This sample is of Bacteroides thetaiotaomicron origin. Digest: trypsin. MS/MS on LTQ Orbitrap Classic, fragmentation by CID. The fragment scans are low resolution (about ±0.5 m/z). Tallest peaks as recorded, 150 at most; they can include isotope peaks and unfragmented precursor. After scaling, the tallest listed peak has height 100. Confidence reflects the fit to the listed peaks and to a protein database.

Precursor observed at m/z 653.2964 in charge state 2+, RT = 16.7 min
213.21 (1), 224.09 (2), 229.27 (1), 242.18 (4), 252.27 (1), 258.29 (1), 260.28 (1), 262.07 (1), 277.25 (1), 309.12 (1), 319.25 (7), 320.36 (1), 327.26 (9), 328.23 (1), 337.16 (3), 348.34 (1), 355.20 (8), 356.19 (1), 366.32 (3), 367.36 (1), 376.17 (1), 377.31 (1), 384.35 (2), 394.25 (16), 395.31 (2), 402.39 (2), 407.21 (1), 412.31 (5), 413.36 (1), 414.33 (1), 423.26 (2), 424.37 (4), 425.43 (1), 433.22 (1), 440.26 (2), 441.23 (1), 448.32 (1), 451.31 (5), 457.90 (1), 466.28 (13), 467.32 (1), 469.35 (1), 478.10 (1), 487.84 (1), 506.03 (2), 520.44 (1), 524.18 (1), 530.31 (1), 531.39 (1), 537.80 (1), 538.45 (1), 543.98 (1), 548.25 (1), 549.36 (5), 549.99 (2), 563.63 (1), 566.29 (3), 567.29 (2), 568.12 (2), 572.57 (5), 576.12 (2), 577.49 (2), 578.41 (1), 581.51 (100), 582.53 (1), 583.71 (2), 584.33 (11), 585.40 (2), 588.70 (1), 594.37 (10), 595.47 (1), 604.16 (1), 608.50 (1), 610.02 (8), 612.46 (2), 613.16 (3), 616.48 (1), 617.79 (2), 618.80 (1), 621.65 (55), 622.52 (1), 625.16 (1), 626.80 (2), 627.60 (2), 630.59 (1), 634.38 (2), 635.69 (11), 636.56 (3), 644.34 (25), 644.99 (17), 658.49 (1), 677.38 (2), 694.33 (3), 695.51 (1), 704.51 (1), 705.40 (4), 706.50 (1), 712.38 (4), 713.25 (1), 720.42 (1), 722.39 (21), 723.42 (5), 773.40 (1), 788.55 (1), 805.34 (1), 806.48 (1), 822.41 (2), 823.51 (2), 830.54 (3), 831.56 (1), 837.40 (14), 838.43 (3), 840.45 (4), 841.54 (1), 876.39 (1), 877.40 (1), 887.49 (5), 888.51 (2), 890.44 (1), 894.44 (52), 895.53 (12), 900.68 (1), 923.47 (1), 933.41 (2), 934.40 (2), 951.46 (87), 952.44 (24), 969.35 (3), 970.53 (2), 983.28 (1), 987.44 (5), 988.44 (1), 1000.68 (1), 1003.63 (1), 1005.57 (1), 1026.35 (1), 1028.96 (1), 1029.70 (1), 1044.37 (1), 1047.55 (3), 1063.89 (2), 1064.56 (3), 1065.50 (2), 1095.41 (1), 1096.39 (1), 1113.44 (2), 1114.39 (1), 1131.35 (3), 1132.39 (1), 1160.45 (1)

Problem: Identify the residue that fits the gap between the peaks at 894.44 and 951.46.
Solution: For a gap of 57.02, the match is glycine (G), with residue mass 57.02.

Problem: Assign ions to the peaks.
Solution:
319.25  y3
466.28  y4
594.37  y5
722.39  y6
837.40  y7
894.44  y8
951.46  y9
1064.56  y10
581.51  y11++
610.02  y12++
242.18  b3
355.20  b4
412.31  b5
584.33  b7
712.38  b8
840.45  b9
987.44  b10
705.40  y6-NH3
1047.55  y10-NH3
337.16  b4-H2O
394.25  b5-H2O
451.31  b6-H2O
566.29  b7-H2O
694.33  b8-H2O
327.26  a4
644.34  precursor-H2O++
356.19  b4 isotope
395.31  b5-H2O isotope
413.36  b5 isotope
467.32  y4 isotope
585.40  b7 isotope
595.47  y5 isotope
695.51  b8-H2O isotope
706.50  y6-NH3 isotope
713.25  b8 isotope
723.42  y6 isotope
838.43  y7 isotope
841.54  b9 isotope
895.53  y8 isotope
952.44  y9 isotope
988.44  b10 isotope
1065.50  y10 isotope

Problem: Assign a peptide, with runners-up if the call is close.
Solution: SGPLGGDQQM[Oxidation]GSR (secure, 99%)

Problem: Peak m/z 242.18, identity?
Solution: The signal at m/z 242.18 is annotated b3: the first 3 residues (SGP), charge 1+.

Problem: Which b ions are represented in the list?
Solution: b3, b4, b5, b7, b8, b9 and b10.